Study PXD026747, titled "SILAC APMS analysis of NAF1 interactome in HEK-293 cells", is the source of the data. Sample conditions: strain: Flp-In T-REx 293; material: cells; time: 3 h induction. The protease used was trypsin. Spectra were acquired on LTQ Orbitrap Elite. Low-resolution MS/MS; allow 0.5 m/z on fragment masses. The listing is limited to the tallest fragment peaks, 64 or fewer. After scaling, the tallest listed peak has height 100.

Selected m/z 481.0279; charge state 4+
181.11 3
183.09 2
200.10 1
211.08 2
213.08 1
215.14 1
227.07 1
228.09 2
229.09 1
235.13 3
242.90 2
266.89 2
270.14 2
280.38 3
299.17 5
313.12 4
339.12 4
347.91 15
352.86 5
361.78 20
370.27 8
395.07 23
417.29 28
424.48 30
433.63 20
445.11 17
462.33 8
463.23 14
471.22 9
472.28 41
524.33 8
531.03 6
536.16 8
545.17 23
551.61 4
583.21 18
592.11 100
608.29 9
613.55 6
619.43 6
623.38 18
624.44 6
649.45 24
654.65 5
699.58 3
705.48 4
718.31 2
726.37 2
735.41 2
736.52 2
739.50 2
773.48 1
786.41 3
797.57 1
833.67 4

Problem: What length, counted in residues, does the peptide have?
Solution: Residue count: 16.

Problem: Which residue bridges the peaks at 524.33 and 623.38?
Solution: The observed gap, 99.05, agrees with the residue mass of valine (V), 99.07.

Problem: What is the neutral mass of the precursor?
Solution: Applying (m/z − 1.00728) × 4 yields 1920.082 Da.

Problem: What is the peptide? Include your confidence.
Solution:
1. K[Label:2H(4)]HLEINPDHPIVETLR[Label:13C(6)] (high, 99%)

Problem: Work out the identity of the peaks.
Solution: y1 = 181.11, y4 = 524.33, y5 = 623.38, y7 = 833.67, y7^2+ = 417.29, y10^2+ = 592.11, y12^2+ = 705.48, b6 = 739.50, b6^2+ = 370.27, b9^2+ = 545.17, b12^2+ = 699.58, b5-NH3 = 608.29, y10^3+ or y3 = 395.07, b9-H2O^2+ or b9-NH3^2+ = 536.16, y5 isotope = 624.44